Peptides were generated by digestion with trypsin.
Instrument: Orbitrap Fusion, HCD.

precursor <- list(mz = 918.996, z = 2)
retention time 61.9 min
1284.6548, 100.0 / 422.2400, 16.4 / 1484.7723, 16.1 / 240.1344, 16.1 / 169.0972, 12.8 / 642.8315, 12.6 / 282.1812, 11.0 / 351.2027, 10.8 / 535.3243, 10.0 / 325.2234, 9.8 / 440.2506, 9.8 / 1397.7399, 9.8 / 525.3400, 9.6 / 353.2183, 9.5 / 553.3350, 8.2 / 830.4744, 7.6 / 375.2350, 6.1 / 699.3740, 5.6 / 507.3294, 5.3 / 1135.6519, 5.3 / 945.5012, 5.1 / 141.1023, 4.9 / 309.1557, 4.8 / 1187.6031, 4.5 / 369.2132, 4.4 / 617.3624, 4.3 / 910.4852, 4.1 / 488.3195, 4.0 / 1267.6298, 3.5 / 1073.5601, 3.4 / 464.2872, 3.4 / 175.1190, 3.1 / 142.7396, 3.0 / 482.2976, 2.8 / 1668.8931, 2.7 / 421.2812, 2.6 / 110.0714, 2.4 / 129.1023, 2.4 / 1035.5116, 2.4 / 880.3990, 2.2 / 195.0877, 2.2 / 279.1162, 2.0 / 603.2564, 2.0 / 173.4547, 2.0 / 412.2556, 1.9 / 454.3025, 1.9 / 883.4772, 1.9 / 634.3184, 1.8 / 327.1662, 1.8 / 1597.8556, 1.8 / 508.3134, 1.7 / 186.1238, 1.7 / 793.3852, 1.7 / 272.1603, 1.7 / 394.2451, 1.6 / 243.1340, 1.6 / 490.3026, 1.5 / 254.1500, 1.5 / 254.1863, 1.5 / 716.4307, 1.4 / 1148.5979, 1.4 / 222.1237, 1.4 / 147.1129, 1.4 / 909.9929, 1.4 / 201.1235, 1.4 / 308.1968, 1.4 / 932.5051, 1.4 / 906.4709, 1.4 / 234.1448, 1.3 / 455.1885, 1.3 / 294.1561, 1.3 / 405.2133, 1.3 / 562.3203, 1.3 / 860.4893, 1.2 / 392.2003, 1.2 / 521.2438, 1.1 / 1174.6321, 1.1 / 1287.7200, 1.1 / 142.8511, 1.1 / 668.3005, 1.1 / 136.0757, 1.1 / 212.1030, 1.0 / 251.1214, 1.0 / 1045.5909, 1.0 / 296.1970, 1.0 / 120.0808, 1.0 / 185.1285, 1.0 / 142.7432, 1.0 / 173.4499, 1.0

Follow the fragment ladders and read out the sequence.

Charge 2+ and m/z 918.996 put the neutral mass of the precursor at 1835.977 Da.

y series | from C-terminus | start H2O + H+ (19.018):
y1 175.1190: +156.1012 = R
y3 375.2350: +200.1160 = a gap that fits L/I + S, or T + V (order open)
y4 488.3195: +113.0845 = L/I
y5 617.3624: +129.0429 = E
y6 716.4307: +99.0683 = V
y7 830.4744: +114.0437 = N
y8 945.5012: +115.0268 = D
y9 1073.5601: +128.0589 = Q
y10 1187.6031: +114.0430 = N
y11 1284.6548: +97.0517 = P
y12 1397.7399: +113.0851 = L/I
y13 1484.7723: +87.0324 = S
y14 1597.8556: +113.0833 = L/I
y15 1668.8931: +71.0375 = A
Spacing between the final y ion and MH+: 168.09 = a gap that fits A + P (order open)

b ions in order from the N-terminus, measured from a proton (1.007):
b2 169.0972: +168.0899 = a gap that fits A + P (order open)
b3 240.1344: +71.0372 = A
b4 353.2183: +113.0839 = L/I
b5 440.2506: +87.0323 = S
b6 553.3350: +113.0844 = L/I

The steps fix (168.0899 Da)ALSLPNQDNVEL(200.1160 Da)R, where a mass stands for residues that they leave open. Leu and Ile weigh the same, so both are written L.

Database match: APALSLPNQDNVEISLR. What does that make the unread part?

AP accounts for the 168.0899 gap (calc. 168.090).
SL accounts for the 200.1160 gap (calc. 200.116).
Whole peptide: calculated 1835.974 Da, measured 1835.977.

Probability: 0.99
Fragment annotation:
141.1023 → a2
169.0972 → b2
175.1190 → y1
185.1285 → internal-AL
201.1235 → internal-LS
212.1030 → internal-PN
222.1237 → b3-18
240.1344 → b3
243.1340 → internal-EI
254.1500 → internal-ALS-18
272.1603 → internal-ALS
282.1812 → internal-PAL
325.2234 → a4
353.2183 → b4
369.2132 → internal-PALS
375.2350 → y3
412.2556 → a5
422.2400 → b5-18
440.2506 → b5
455.1885 → internal-PNQD
482.2976 → internal-PALSL
488.3195 → y4
525.3400 → a6
535.3243 → b6-18
553.3350 → b6
617.3624 → y5
634.3184 → y11-17^2+
642.8315 → y11^2+
668.3005 → internal-PNQDNV
699.3740 → y12^2+
716.4307 → y6
830.4744 → y7
883.4772 → y16^2+
909.9929 → parent-18^2+
910.4852 → parent-17^2+
945.5012 → y8
1073.5601 → y9
1187.6031 → y10
1267.6298 → y11-17
1284.6548 → y11
1397.7399 → y12
1484.7723 → y13
1597.8556 → y14
1668.8931 → y15